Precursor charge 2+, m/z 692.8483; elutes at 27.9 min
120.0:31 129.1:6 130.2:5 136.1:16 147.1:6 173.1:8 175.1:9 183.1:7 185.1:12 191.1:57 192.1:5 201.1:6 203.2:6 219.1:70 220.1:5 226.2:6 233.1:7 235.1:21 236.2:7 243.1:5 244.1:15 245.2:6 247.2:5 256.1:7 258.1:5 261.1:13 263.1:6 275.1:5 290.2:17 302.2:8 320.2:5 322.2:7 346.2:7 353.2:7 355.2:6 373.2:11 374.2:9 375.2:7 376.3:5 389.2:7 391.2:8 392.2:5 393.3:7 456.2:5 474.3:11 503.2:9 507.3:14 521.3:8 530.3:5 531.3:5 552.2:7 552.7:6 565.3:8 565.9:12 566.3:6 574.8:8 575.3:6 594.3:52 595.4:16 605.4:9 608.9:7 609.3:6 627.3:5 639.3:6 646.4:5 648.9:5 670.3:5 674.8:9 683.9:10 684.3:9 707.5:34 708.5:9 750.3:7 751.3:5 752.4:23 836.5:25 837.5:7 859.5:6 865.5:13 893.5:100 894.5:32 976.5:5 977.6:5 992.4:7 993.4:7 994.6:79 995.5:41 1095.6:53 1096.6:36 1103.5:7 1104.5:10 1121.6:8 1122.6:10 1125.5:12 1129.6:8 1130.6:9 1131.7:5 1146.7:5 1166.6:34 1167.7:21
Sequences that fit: {"AFATTGEISNAFR": "99%"}
PTMs: none
Monoisotopic mass: 1383.6783 Da
Share of listed intensity explained: 61%
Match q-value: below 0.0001
Source protein: Methylmalonyl-CoA mutase, large subunit (Nmar_0954, A9A2D9)
Annotated peaks: 120.0 = immonium F, 175.1 = y1+, 191.1 = a2+, 201.1 = b2-H2O+, 219.1 = b2+, 290.2 = b3+, 322.2 = y2+, 373.2 = b4-H2O+, 391.2 = b4+, 393.3 = y3+, 474.3 = b5-H2O+, 507.3 = y4+, 574.8 = y11-H2O++, 594.3 = y5+, 595.4 = y5+ isotope, 683.9 = parent-H2O++, 707.5 = y6+, 708.5 = y6+ isotope, 836.5 = y7+, 837.5 = y7+ isotope, 893.5 = y8+, 894.5 = y8+ isotope, 976.5 = y9-H2O+, 992.4 = b10+, 994.6 = y9+, 995.5 = y9+ isotope, 1095.6 = y10+, 1096.6 = y10+ isotope, 1166.6 = y11+, 1167.7 = y11+ isotope

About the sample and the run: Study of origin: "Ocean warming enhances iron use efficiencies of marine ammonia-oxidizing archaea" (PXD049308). The sample was sourced from Nitrosopumilus maritimus SCM1. The protease here was trypsin. Instrument for these spectra: Orbitrap Fusion. Fragment tolerance: 0.5 m/z.